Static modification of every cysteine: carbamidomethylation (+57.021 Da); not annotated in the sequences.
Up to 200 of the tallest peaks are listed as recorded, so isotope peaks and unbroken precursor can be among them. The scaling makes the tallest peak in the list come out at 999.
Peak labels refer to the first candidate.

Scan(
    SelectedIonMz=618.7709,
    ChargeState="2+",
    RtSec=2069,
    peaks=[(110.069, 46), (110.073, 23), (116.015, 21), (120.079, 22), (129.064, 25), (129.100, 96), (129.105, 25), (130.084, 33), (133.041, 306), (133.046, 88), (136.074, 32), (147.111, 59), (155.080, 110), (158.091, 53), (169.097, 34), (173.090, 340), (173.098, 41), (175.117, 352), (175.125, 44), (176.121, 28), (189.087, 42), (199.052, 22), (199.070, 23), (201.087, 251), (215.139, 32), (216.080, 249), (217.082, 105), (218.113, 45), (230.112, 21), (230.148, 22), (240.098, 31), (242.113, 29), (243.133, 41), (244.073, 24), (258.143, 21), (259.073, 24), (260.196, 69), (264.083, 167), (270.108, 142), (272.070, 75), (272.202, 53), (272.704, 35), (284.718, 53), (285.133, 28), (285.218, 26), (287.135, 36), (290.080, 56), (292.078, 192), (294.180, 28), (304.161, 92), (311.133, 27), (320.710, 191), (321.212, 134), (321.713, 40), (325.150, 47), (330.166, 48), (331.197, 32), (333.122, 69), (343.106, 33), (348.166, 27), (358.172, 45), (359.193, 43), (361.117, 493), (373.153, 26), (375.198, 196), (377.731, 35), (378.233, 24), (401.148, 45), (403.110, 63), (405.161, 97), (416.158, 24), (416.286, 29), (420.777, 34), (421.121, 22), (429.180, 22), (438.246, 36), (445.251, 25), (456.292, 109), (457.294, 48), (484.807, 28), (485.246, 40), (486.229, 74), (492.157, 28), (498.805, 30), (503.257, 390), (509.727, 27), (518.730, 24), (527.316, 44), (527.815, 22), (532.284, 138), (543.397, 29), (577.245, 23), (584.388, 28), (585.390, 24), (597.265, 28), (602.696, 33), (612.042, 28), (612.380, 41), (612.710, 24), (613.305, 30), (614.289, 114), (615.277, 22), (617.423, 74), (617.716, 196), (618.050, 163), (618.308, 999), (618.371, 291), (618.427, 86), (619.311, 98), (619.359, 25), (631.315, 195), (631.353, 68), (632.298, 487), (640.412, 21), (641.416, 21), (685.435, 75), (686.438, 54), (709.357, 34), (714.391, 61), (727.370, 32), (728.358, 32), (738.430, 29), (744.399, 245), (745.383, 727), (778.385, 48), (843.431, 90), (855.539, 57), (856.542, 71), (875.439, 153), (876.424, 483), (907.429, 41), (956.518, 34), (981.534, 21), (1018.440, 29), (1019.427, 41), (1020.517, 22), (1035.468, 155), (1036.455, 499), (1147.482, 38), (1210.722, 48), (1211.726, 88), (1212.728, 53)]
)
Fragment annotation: 175.117 -> y1+ +R, 304.161 -> y2+ +E, 375.198 -> y3+ +A, 503.257 -> y4+ +Q, 632.298 -> y5+ +Q[Deamidated], 745.383 -> y6+ +L, 876.424 -> y7+ +M, 1036.455 -> y8+ +C, 518.730 -> y8++, 201.087 -> b2+ +AE, 361.117 -> b3+ +C, 492.157 -> b4+ +M, 158.091 -> y1-NH3+, 287.135 -> y2-NH3+, 358.172 -> y3-NH3+, 485.246 -> y4-H2O+, 486.229 -> y4-NH3+, 614.289 -> y5-H2O+, 615.277 -> y5-NH3+, 727.370 -> y6-H2O+, 728.358 -> y6-NH3+, 1018.440 -> y8-H2O+, 1019.427 -> y8-NH3+, 509.727 -> y8-H2O++, 1147.482 -> y9-H2O+, 343.106 -> b3-H2O+, 173.090 -> a2+, 333.122 -> a3+, 215.139 -> int. LQ[Deamidated]-CO, 243.133 -> int. LQ[Deamidated], 264.083 -> int. CM-CO, 272.070 -> int. EC-H2O, 290.080 -> int. EC, 292.078 -> int. CM, 403.110 -> int. ECM-H2O, 405.161 -> int. CML, 421.121 -> int. ECM, 133.041 -> imm. C(cam), 176.121 -> y1+ isotope
Proposed peptide: AECMLQ[Deamidated]QAER (confident)
Modifications: deamidation on Q6 | Theoretical neutral mass: 1235.5275 Da | Bond coverage: 8 of 9 | Protein match: Plastin-2 (LCP1, P13796) | Location: 334-343 | Taxon: Homo sapiens | Observed mass: 1235.527 Da | Stretches of unproven order: A1-E2

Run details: Organism(s): Homo sapiens. Recorded for this sample: clinical group: histologically normal; time: adult; material: CD8+ T cells; extract: basic reversed-phase peptide fractionation; method: basic reversed-phase fractionation, LTQ Orbitrap Elite; fraction: 19. Cleavage enzyme: trypsin. Peptide fragmentation: HCD.